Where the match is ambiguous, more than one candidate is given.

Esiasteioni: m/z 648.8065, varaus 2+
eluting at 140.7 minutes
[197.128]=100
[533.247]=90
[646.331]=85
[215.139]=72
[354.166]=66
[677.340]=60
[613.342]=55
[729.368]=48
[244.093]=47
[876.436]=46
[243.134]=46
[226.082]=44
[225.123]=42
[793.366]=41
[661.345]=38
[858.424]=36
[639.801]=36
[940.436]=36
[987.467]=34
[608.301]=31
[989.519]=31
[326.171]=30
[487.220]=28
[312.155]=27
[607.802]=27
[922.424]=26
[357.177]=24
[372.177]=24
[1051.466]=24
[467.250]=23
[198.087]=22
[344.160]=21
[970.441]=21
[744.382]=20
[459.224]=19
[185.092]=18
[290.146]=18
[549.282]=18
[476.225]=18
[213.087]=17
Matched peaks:
| m/z | ion |
|---|---|
| 290.146 | y2 +DR |
| 476.225 | y3 +W |
| 533.247 | y4 +G |
| 646.331 | y5 +L |
| 793.366 | y6 +M(ox) |
| 940.436 | y7 +F |
| 244.093 | b2 +QD |
| 357.177 | b3 +L |
| 729.368 | y6-64 |
| 876.436 | y7-64 |
| 922.424 | y7-18 |
| 989.519 | y8-64 |
| 226.082 | b2-18 |
| 487.220 | b4-17 |
| 639.801 | parent-18^2+ |
Peptide call: QDLFM(ox)LGWDR
Confidence in the match: confident, 99%
Mods: oxidation on M5
Share of listed intensity explained: 41%
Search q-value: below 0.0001
Species: Chlorobaculum tepidum
Precursor neutral mass: 1295.598 Da

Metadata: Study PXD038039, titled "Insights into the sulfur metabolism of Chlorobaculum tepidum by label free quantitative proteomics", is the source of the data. Organism of origin: Chlorobaculum tepidum TLS. Experimental condition: material: whole cell lysate; time: 40 hours post incubation. Protease for the digest: trypsin. The experiment used HCD for fragmentation.